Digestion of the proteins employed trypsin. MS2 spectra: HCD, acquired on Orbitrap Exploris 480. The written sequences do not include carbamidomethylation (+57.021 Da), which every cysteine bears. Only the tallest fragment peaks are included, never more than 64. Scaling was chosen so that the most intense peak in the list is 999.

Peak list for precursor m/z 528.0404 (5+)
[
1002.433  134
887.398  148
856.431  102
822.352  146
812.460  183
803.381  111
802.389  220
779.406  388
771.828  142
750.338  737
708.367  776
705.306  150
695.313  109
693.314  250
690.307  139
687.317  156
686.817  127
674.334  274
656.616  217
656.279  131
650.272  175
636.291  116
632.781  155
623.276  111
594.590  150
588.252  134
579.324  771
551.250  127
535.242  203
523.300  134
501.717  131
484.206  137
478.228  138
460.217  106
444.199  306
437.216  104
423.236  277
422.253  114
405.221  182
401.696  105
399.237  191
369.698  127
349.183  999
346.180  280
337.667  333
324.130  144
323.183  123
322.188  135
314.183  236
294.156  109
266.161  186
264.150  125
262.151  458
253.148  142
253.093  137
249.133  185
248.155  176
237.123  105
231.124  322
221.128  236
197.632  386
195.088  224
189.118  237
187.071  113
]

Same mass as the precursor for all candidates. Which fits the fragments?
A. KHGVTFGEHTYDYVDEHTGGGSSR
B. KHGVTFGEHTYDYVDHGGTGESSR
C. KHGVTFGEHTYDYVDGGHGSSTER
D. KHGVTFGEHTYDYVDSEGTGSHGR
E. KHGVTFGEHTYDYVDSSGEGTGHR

Which one? B, KHGVTFGEHTYDYVDHGGTGESSR. Matched b and y ions: 19 for A, 23 for B, 19 for C, 18 for D and 18 for E.

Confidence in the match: 0.99
Matched peaks:
GE internal 187.071
HG internal 195.088
b2-H2O 248.155
b2-NH3 249.133
DH internal 253.093
b5-H2O^2 253.148
y2 262.151
b2 266.161
HGV internal 294.156
b3 323.183
GEH internal 324.130
y3 349.183
b4-NH3 405.221
b4 422.253
y9^2 444.199
y4-H2O 460.217
y4 478.228
y10^2 501.717
b5 523.300
y5 535.242
y11^2 551.250
y12^2 632.781
y6 636.291
y18^3 656.279
y18^3+i 656.616
b12^2 686.817
b12^2+i 687.317
y7 693.314
y19^3 705.306
y8 750.338
y14^2 771.828
y15^2 822.352
b8 856.431
y9 887.398
y10 1002.433